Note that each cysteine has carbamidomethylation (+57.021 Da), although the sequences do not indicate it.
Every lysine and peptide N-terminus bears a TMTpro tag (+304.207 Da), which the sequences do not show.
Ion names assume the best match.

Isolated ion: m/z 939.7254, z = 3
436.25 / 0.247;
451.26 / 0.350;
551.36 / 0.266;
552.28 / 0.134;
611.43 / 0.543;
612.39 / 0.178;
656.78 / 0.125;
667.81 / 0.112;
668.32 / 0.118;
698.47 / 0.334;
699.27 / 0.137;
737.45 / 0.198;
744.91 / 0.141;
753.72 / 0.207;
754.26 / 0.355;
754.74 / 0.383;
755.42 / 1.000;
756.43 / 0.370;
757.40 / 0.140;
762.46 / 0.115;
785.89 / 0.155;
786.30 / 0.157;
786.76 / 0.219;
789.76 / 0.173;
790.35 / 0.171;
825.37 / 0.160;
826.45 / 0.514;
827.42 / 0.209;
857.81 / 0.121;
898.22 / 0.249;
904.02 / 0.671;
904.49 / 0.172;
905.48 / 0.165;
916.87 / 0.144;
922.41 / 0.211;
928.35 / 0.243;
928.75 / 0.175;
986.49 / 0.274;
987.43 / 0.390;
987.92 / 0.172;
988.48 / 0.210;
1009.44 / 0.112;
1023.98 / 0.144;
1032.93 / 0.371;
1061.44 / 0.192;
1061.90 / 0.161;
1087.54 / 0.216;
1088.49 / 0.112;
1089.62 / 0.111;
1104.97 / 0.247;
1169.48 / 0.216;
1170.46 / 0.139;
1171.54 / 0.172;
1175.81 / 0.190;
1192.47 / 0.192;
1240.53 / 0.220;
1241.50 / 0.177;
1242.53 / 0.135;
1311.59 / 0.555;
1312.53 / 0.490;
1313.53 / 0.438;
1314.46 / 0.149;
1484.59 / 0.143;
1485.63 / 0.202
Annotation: y1 = 451.26, y2 = 611.43, y3 = 698.47, y4 = 755.42, y5 = 826.45, y6 = 986.49, y7 = 1087.54, y9++ = 667.81, y11++ = 754.26, b1 = 436.25, b2 = 551.36, b4 = 762.46, b5 = 922.41, b6 = 1009.44, b7 = 1169.48, b8 = 1240.53, b9 = 1311.59, b12++ = 786.30, y4-H2O = 737.45, b15-H2O++ = 987.43, y2 isotope = 612.39, y4 isotope = 756.43, y5 isotope = 827.42, y7 isotope = 1088.49, b7 isotope = 1170.46, b8 isotope = 1241.50, b9 isotope = 1312.53
Best candidate: MDPNCSCAAGDSCTCAGSCK
P(correct): 99%
Could also be: -
Mods: only the fixed ones
Monoisotopic mass: 2816.1612 Da
Intensity explained: 52%
Cleavages seen: 17 of 19
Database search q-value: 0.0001
Taxon: Homo sapiens

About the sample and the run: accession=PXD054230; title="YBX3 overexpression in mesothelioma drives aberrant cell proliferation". The sample was prepared from Homo sapiens. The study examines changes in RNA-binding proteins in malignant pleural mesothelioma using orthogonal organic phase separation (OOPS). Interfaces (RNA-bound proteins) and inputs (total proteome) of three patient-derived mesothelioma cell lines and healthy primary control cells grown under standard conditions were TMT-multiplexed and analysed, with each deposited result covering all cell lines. OOPS (AGPC phase partition) interfaces and inputs solubilised in RapiGest, reduced, alkylated, trypsin digested, TMTpro labelled, high-pH reverse-phase fractionated; nano-LC C18 on Orbitrap Eclipse, DDA with TMT MS2/MS3. Proteins were cut into peptides with trypsin. The data were collected using CID fragmentation. The fragment scans are low resolution (about ±0.5 m/z).